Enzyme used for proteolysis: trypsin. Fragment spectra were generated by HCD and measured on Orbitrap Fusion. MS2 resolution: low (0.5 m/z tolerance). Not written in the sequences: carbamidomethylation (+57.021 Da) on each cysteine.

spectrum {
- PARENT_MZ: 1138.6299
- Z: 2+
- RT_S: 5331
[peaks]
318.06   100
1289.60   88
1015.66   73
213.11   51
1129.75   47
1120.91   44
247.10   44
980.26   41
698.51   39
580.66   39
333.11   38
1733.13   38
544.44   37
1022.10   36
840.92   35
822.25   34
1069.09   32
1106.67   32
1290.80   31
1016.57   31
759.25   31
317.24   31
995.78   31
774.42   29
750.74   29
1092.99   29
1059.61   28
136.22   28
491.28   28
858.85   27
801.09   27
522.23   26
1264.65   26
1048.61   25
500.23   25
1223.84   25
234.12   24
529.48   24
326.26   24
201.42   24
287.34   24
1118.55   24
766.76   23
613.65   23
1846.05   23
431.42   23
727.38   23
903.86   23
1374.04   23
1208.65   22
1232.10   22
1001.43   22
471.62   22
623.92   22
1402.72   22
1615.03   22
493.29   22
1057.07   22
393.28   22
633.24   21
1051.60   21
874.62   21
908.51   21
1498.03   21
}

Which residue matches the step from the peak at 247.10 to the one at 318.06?
Difference 70.96, in line with alanine (A) (residue mass 71.04).

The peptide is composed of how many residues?
A total of 20 residues.

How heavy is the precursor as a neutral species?
The calculation (m/z − 1.00728) × 2 returns 2275.245 Da.

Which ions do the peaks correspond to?
y2 +SK = 234.12; y3 +V = 333.11; y4 +C = 493.29; y9 = 1059.61; y11 +MV = 1289.60; y12 +I = 1402.72; y16 = 1846.05; y17^2+ +L = 980.26; y18^2+ +A = 1015.66; b2 +VF = 247.10; b3 +A = 318.06; b5 +LL = 544.44; b7 +NT = 759.25; b10 +DIM = 1118.55; b18^2+ = 1022.10; y14-H2O^2+ = 801.09; precursor-H2O^2+ = 1129.75; y11 M+1 = 1290.80

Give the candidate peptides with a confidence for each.
VFALLNTDIMVRPVTLCVSK
Confidence: very strong

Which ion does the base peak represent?
The peak at m/z 318.06 is the ion b3, which here means the first 3 residues (VFA), charge 1+.

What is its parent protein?
Formaldehyde-activating enzyme (KEC54_17400, A0AAX3W9U8), residues 54 to 73 (shared; other genes: 1).

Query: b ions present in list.
b2, b3, b5, b7, b10 and b18.

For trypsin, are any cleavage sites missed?
No site was missed.